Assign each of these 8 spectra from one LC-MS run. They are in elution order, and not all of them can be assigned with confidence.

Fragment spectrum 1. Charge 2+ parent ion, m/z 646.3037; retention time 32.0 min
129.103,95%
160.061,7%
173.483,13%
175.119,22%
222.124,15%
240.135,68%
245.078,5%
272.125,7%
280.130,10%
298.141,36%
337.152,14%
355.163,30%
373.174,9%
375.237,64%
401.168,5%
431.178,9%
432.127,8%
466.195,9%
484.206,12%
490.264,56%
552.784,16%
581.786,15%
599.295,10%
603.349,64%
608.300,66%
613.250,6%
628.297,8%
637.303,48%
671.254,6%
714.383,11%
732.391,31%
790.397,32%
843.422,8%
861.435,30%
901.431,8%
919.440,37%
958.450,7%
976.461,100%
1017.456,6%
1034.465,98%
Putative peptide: EK[Carboxymethyl]DEEIDSIR
How sure: 0.35
What each peak is:
175.119  y1
375.237  y3
490.264  y4
603.349  y5
732.391  y6
861.435  y7
976.461  y8
581.786  y9++
431.178  b3
714.383  y6-H2O
843.422  y7-H2O
958.450  y8-H2O
298.141  b2-H2O
671.254  b5-H2O
637.303  precursor-H2O++
245.078  int(DE)

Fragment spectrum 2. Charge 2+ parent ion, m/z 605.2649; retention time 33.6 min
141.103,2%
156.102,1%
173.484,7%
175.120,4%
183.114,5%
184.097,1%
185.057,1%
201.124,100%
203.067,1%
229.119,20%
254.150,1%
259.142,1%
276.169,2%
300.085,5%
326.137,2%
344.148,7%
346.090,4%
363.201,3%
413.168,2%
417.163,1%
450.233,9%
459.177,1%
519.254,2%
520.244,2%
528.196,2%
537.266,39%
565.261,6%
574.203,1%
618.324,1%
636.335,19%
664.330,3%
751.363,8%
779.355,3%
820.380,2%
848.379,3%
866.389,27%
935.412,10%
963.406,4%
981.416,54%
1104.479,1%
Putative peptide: DLDS[Formyl]DVSSSTR
How sure: 0.90
Molecular formula: C46H76N14O24; Monoisotopic mass: 1208.5157 Da; Mass error: -0.4 ppm; Share of listed intensity explained: 85%
What each peak is:
175.120  y1
276.169  y2
363.201  y3
450.233  y4
537.266  y5
636.335  y6
751.363  y7
866.389  y8
981.416  y9
229.119  b2
344.148  b3
459.177  b4
574.203  b5
259.142  y2-NH3
519.254  y5-H2O
520.244  y5-NH3
618.324  y6-H2O
848.379  y8-H2O
963.406  y9-H2O
326.137  b3-H2O
201.124  a2
346.090  int(DS[Formyl]D)
417.163  int(S[Formyl]DVS)

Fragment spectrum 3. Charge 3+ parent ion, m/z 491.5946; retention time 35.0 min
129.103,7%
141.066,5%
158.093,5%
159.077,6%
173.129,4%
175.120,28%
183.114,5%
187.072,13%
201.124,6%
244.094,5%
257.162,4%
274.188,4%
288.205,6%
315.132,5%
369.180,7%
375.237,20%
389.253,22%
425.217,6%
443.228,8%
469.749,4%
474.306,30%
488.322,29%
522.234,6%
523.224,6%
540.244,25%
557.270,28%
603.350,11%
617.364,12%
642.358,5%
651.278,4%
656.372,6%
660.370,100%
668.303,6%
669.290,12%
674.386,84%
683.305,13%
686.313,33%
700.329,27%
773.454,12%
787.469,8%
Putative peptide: KNAENELGE[Methyl]VTVR
How sure: 0.60
Not ruled out: KNAENE[Methyl]LGEVTVR (0.20)
Too few site-determining ions to place the modification firmly.
What each peak is (first sequence):
175.120  y1
274.188  y2
375.237  y3
474.306  y4
617.364  y5
674.386  y6
787.469  y7
443.228  b4
557.270  b5
686.313  b6
158.093  y1-NH3
257.162  y2-NH3
656.372  y6-H2O
425.217  b4-H2O
540.244  b5-NH3
668.303  b6-H2O
669.290  b6-NH3
173.129  int(VT-CO)
183.114  int(VT-H2O)
201.124  int(VT)
244.094  int(EN)
315.132  int(NAE)

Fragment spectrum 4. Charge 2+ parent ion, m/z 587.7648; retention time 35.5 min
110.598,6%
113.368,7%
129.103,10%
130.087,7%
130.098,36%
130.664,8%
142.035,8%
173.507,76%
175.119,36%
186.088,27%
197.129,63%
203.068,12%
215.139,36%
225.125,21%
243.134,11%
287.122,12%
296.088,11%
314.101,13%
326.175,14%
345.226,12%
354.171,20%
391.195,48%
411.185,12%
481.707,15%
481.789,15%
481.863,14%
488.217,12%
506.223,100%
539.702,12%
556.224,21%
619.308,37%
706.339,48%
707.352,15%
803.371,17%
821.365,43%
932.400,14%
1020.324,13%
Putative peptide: ELE[Dehydrated]DSLDSER
How sure: 0.85
Molecular formula: C47H75N13O22; Monoisotopic mass: 1173.5150 Da; Mass error: +0.1 ppm; Share of listed intensity explained: 58%
What each peak is:
175.119  y1
391.195  y3
506.223  y4
619.308  y5
706.339  y6
821.365  y7
411.185  y7++
932.400  y8
243.134  b2
354.171  b3
556.224  b5
488.217  y4-H2O
225.125  b2-H2O
215.139  a2
326.175  a3
203.068  int(DS)
296.088  int(E[Dehydrated]DS-H2O)
314.101  int(E[Dehydrated]DS)

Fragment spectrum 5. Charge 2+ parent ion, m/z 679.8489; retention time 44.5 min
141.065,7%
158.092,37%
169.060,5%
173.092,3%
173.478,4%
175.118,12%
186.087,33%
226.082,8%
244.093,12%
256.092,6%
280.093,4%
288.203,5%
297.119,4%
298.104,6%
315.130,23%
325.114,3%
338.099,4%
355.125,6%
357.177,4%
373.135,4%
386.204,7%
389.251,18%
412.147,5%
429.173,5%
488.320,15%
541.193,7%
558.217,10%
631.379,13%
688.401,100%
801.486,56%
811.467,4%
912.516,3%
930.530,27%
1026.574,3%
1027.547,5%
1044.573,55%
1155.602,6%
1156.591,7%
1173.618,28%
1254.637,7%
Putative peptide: NAENELGE[Methyl]VTVR[Methyl]
How sure: 0.90
Molecular formula: C56H95N17O22; Monoisotopic mass: 1357.6838 Da; Mass error: -0.4 ppm; Share of listed intensity explained: 89%
What each peak is:
288.203  y2
389.251  y3
488.320  y4
631.379  y5
688.401  y6
801.486  y7
930.530  y8
1044.573  y9
1173.618  y10
186.087  b2
315.130  b3
429.173  b4
558.217  b5
912.516  y8-H2O
1027.547  y9-NH3
1155.602  y10-H2O
1156.591  y10-NH3
169.060  b2-NH3
297.119  b3-H2O
298.104  b3-NH3
412.147  b4-NH3
541.193  b5-NH3
158.092  a2
226.082  int(EN-H2O)
244.093  int(EN)
355.125  int(ENE-H2O)
357.177  int(NEL)
373.135  int(ENE)

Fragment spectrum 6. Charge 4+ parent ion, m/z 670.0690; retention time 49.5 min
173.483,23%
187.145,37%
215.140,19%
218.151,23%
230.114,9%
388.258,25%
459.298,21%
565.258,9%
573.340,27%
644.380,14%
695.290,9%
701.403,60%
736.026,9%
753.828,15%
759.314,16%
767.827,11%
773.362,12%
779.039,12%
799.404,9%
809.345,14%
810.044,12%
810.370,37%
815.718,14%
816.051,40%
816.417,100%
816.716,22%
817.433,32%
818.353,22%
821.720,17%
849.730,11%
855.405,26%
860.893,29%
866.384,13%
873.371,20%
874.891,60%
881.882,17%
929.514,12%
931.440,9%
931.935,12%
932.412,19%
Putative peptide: LTQENFDLQHQVQELDGANAGLAK with a calcium ion in place of two protons (+37.947 Da); the site is not settled
How sure: 0.90
What each peak is:
218.151  y2
388.258  y4
459.298  y5
573.340  y6
644.380  y7
701.403  y8
929.514  y10
779.039  y21+++
821.720  y22+++
855.405  y23+++
215.140  b2
810.370  b13++
874.891  b14++
931.440  b15++
799.404  y9-NH3
866.384  b14-NH3++
187.145  a2
230.114  int(TQ)
931.935  b15++ M+1

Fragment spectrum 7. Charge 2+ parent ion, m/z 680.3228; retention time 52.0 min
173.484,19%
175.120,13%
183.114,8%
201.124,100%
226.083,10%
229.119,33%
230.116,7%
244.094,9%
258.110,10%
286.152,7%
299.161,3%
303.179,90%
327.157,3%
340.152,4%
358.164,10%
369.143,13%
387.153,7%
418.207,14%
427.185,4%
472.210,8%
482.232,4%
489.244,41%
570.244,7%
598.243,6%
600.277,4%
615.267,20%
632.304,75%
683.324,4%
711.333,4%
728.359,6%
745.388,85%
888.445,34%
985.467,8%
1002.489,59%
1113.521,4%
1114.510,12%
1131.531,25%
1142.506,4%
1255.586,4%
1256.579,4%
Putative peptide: DLENE[Methyl]LE[Methyl]ADQR
How sure: 0.90
Molecular formula: C55H90N16O24; Monoisotopic mass: 1358.6314 Da; Mass error: -0.3 ppm; Share of listed intensity explained: 91%
What each peak is:
175.120  y1
303.179  y2
418.207  y3
489.244  y4
632.304  y5
745.388  y6
888.445  y7
1002.489  y8
1131.531  y9
229.119  b2
358.164  b3
472.210  b4
615.267  b5
728.359  b6
286.152  y2-NH3
985.467  y8-NH3
1113.521  y9-H2O
1114.510  y9-NH3
340.152  b3-H2O
598.243  b5-NH3
201.124  a2
226.083  int(EN-H2O)
230.116  int(NE[Methyl]-CO)
244.094  int(EN)
258.110  int(NE[Methyl])
369.143  int(ENE[Methyl]-H2O)
387.153  int(ENE[Methyl])

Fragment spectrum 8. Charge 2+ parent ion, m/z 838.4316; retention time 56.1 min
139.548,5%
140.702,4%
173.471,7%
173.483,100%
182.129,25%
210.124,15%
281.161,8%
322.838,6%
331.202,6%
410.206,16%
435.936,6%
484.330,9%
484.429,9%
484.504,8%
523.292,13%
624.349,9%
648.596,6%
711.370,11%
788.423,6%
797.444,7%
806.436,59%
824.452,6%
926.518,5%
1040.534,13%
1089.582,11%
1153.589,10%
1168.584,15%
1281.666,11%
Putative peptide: QVAE[Dehydrated]LTSITDQLTM[Oxidation]K
How sure: 0.45
Not ruled out: QVAELTSITD[Dehydrated]QLTM[Oxidation]K (0.10); QVAELTSITDQLT[Dehydrated]M[Oxidation]K (0.05)
Too few site-determining ions to place the modification firmly.
What each peak is (first sequence):
1153.589  y10
410.206  b4
523.292  b5
711.370  b7
824.452  b8
1040.534  b10
1168.584  b11
1281.666  b12
331.202  y3-CH4SO
788.423  y7-CH4SO
1089.582  y10-CH4SO
210.124  b2-H2O
281.161  b3-H2O
806.436  b8-H2O

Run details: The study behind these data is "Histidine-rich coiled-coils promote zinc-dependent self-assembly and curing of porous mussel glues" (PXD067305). The sample was sourced from Mytilus edulis. The study examines a histidine-rich mussel foot protein (mefp-12) and its role in zinc-dependent assembly and curing of mussel adhesive plaques. Gel bands of mussel glue proteins were analysed by proteomics to identify proteins. Gel bands reduced with DTT, alkylated with iodoacetic acid, trypsin digested; nano-LC on Acclaim PepMap C18, 3 h 2-35% acetonitrile gradient; Orbitrap Fusion, MS1 120,000 resolution, HCD MS2 at top speed. Protease used: trypsin. The mass spectrometer was Orbitrap Fusion.